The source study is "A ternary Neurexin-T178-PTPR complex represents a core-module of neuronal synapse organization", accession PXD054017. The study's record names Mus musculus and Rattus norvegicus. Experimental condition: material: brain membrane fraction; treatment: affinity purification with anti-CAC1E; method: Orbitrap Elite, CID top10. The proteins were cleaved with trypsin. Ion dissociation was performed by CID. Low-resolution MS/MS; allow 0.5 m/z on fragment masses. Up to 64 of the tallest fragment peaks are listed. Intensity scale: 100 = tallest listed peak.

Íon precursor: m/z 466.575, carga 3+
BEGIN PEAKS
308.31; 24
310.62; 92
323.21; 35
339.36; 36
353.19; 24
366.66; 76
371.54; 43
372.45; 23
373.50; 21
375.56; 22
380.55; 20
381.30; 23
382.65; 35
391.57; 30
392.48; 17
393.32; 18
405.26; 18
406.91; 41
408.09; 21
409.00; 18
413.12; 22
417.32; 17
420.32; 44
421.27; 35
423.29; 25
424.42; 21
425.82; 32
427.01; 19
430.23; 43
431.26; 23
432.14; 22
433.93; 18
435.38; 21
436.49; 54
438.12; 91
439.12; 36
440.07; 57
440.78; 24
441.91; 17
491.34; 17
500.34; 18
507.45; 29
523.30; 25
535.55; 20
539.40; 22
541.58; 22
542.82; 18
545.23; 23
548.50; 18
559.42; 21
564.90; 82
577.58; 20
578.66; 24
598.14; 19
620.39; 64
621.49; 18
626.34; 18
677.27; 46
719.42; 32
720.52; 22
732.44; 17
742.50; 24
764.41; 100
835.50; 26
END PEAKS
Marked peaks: y3 = 381.30, y5 = 523.30, y6 = 620.39, y7 = 677.27, y7++ = 339.36, y8 = 764.41, y8++ = 382.65, y9 = 835.50, y12++ = 564.90, b10++ = 438.12, b14++ = 626.34, y6 isotope = 621.49
Leading candidate: (pyro)-QGTPVPASGPAAAYK, probability 0.99
Theoretical neutral mass: 1396.6987 Da
Matched intensity: 28%
Bond coverage: 8 of 14
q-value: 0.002
Observed mass: 1396.703 Da
Order taken from the database: Q1-T3, P4-P6, A13-Y14